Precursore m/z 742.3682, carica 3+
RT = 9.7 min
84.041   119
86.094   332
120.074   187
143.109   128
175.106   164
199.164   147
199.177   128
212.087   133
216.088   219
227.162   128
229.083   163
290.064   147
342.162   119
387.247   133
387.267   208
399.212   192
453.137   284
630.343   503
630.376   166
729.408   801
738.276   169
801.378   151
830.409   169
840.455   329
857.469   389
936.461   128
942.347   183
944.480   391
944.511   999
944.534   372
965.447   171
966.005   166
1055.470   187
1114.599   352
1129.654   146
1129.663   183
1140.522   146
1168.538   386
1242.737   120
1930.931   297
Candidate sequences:
- ILN(deam)GIC(cam)EYFGISQVNEVLR: 80%
Measured neutral mass: 2224.083 Da
Annotated peaks:
84.041   119 [unassigned]
86.094   332 [imm(L/I)]
120.074   187 [unassigned]
143.109   128 [unassigned]
175.106   164 [unassigned]
199.164   147 [unassigned]
199.177   128 [a2]
212.087   133 [unassigned]
216.088   219 [unassigned]
227.162   128 [unassigned]
229.083   163 [unassigned]
290.064   147 [unassigned]
342.162   119 [unassigned]
387.247   133 [unassigned]
387.267   208 [y3]
399.212   192 [unassigned]
453.137   284 [unassigned]
630.343   503 [y5]
630.376   166 [unassigned]
729.408   801 [y6]
738.276   169 [unassigned]
801.378   151 [b7]
830.409   169 [unassigned]
840.455   329 [y7-NH3]
857.469   389 [y7]
936.461   128 [unassigned]
942.347   183 [unassigned]
944.480   391 [unassigned]
944.511   999 [y8]
944.534   372 [unassigned]
965.447   171 [unassigned]
966.005   166 [unassigned]
1055.470   187 [unassigned]
1114.599   352 [y10]
1129.654   146 [unassigned]
1129.663   183 [unassigned]
1140.522   146 [unassigned]
1168.538   386 [b10]
1242.737   120 [unassigned]
1930.931   297 [unassigned]

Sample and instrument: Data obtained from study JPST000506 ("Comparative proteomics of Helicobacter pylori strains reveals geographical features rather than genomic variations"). Proteins were subjected to digestion with trypsin.